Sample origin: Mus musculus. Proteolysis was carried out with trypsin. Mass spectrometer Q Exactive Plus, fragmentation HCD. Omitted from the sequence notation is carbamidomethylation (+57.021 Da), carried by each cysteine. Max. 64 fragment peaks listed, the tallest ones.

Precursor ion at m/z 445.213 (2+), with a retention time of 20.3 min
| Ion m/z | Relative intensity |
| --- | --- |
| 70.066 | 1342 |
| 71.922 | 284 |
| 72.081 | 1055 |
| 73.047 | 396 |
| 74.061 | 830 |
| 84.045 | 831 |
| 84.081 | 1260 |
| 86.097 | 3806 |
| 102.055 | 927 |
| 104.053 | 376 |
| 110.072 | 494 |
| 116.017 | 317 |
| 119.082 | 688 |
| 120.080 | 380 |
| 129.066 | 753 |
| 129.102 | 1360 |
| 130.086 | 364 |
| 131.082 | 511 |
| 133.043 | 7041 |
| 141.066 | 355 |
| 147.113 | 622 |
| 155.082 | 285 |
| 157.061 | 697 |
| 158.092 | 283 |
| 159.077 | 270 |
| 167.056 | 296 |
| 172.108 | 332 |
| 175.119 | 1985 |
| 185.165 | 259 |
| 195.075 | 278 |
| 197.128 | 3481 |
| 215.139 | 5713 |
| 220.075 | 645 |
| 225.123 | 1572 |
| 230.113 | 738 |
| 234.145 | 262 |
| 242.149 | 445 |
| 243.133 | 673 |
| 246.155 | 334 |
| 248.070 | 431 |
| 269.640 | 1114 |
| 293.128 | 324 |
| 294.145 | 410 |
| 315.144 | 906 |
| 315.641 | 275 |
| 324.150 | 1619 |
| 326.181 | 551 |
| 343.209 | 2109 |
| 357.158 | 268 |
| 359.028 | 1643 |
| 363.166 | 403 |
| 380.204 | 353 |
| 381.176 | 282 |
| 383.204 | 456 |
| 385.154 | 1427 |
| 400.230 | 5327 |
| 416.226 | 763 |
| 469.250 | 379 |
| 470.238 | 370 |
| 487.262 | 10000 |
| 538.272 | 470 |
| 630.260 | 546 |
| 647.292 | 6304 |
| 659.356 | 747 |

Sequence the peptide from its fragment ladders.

For the precursor at m/z 445.213 in charge state 2+, the neutral mass is 888.411 Da.

y series, C-terminal end first, starting from the mass of water plus a proton (19.018):
y1 175.119: +156.101 = R
y2 246.155: +71.036 = A
y3 343.209: +97.054 = P
y4 400.230: +57.021 = G
y5 487.262: +87.032 = S
y6 647.292: +160.030 = C(+57.02)
How far from the last y ion to MH+? 242.13 = maybe E + L/I, or K + N; order not shown

These steps get as far as (242.13 Da)CSGPAR, leaving the gaps open.

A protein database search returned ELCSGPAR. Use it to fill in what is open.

242.13: EL, 242.127 by calculation
Its calculated mass is 888.412 Da, and the precursor gives 888.411.

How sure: confident, 99%
Peak annotations: 487.262 -> y5, 133.043 -> immonium C(cam), 647.292 -> y6, 215.139 -> a2, 400.230 -> y4, 86.097 -> immonium L/I, 343.209 -> y3, 175.119 -> y1, 324.150 -> y6^2+, 225.123 -> b2-H2O, 385.154 -> b3-H2O, 70.066 -> immonium P, 102.055 -> a1, 315.144 -> y6-H2O^2+, 84.045 -> immonium E-H2O, 243.133 -> b2, 220.075 -> internal-CS-CO, 326.181 -> y3-NH3, 630.260 -> y6-NH3, 383.204 -> y4-NH3, 248.070 -> internal-CS, 469.250 -> y5-H2O, 470.238 -> y5-NH3, 246.155 -> y2, 155.082 -> internal-GP, 158.092 -> y1-NH3